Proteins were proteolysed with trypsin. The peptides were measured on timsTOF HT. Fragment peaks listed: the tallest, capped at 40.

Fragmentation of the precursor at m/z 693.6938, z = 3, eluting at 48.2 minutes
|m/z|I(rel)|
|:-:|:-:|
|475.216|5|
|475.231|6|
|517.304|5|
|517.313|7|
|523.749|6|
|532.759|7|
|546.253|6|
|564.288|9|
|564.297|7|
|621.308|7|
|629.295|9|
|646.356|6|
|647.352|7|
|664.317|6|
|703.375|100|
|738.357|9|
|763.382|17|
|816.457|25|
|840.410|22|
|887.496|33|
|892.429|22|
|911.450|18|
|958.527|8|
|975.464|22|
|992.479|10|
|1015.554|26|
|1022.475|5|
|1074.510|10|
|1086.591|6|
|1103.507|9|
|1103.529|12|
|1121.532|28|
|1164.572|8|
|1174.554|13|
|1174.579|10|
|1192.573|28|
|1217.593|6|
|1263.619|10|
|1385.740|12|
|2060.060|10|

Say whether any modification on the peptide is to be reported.
No, there is none to report.

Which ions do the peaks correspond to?
m/z 517.31: y4
m/z 523.75: b11-H2O²⁺
m/z 532.76: b11²⁺
m/z 564.29: b5
m/z 621.31: b6
m/z 646.36: y5
m/z 703.38: y6
m/z 763.38: b8
m/z 816.46: y7
m/z 887.50: y8
m/z 892.43: b9
m/z 958.53: y9
m/z 975.46: b10-H2O
m/z 1015.55: y10
m/z 1086.59: y11
m/z 1103.53: b12-H2O
m/z 1121.53: b12
m/z 1164.57: a13
m/z 1174.55: b13-H2O
m/z 1192.57: b13
m/z 1263.62: b14

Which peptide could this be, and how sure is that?
VQHQAGAAETAGAALGEQTLR, probability 99%

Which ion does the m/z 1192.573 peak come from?
The peak at m/z 1192.573 is assigned to b13, which represents the first 13 residues (VQHQAGAAETAGA), charge 1+.